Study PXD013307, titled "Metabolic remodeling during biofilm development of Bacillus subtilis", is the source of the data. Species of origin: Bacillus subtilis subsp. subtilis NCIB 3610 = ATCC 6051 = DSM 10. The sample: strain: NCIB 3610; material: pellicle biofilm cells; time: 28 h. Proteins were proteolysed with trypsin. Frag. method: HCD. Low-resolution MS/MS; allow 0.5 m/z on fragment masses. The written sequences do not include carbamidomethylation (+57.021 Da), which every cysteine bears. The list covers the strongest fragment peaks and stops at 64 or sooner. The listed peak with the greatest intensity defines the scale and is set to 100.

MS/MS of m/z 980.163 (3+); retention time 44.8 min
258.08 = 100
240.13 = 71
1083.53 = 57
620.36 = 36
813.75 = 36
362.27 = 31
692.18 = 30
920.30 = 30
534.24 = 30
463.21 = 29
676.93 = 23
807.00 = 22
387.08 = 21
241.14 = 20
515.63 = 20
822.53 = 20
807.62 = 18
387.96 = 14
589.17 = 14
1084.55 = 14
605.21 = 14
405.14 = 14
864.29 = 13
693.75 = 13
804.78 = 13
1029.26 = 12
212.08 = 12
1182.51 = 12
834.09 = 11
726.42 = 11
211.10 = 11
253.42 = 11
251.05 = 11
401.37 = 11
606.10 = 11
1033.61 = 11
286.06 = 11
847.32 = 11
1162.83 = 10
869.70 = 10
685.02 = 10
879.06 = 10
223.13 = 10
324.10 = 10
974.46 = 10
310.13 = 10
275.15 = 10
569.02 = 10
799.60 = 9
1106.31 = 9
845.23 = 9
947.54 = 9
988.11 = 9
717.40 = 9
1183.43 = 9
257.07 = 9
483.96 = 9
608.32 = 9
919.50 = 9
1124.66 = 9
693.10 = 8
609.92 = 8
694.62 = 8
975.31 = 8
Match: EQFPILHQQVNGHDLVYLDSAATSQK
Probability: 0.99
Next best: none found
Modified residues: none; Theoretical neutral mass: 2937.4621 Da; Intensity explained: 51%; Bond coverage: 14 of 25; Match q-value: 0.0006; Source protein: Cysteine desulfurase SufS (sufS, O32164); Protein positions: 8-33; Species: Bacillus subtilis; Neutral mass: 2937.467 Da; Order taken from the database: E1-Q2, P4-I5, H7-D14, L18-D19, Q25-K26
Fragment ions: 240.13 b2-H2O+, 257.07 y2-H2O+, 258.08 b2+, 275.15 y2+, 362.27 y3+, 387.08 b3-H2O+, 405.14 b3+, 463.21 y4+, 534.24 y5+, 605.21 y6+, 692.18 y7+, 693.10 y7+ iso1, 822.53 b14++, 847.32 b7-H2O+, 879.06 b15++, 920.30 y9+, 974.46 precursor-H2O+++, 1083.53 y10+, 1084.55 y10+ iso1, 1106.31 y20++, 1162.83 y21++, 1182.51 y11+, 1183.43 y11+ iso1